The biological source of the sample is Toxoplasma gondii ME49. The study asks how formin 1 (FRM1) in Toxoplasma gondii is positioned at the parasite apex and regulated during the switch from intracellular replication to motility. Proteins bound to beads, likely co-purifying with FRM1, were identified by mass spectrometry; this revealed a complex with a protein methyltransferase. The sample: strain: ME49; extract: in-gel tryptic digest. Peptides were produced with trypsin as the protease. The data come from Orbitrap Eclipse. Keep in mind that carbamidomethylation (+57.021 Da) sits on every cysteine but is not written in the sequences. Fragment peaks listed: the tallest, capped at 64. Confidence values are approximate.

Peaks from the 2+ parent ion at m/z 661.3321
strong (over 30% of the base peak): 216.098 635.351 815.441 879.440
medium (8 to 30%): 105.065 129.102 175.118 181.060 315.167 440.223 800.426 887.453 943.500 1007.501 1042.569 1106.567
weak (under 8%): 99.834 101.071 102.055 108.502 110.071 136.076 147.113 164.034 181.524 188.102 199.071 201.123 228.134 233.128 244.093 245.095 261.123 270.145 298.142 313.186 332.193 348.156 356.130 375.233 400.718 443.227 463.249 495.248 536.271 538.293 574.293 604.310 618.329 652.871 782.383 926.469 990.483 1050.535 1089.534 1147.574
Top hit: SQVQPM[Oxidation]PYTVR
Match confidence: 0.99
Modifications: oxidation on M6
Formula: C57H92N16O18S
Calculated monoisotopic mass: 1320.6496 Da
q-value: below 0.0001
From protein: Uncharacterized protein (TGME49_272520, S8F506)
Protein positions: 141-151
Taxon: Toxoplasma gondii
Precursor neutral mass: 1320.650 Da
Order taken from the database: S1-Q2, T9-V10
Marked peaks: 101.071 is imm Q, 136.076 is imm Y, 175.118 is y1, 188.102 is a2, 199.071 is b2-NH3, 201.123 is TV internal, 216.098 is b2, 228.134 is QV internal, 233.128 is PY-CO internal, 245.095 is PM[Oxidation] internal, 261.123 is PY internal, 298.142 is b3-NH3, 315.167 is b3, 375.233 is y3, 440.223 is y7++, 443.227 is b4, 495.248 is y8-H2O++, 538.293 is y4, 618.329 is y5-NH3, 635.351 is y5, 782.383 is y6, 815.441 is y7-CH4SO, 879.440 is y7, 943.500 is y8-CH4SO, 990.483 is y8-NH3, 1007.501 is y8, 1042.569 is y9-CH4SO, 1089.534 is y9-NH3, 1106.567 is y9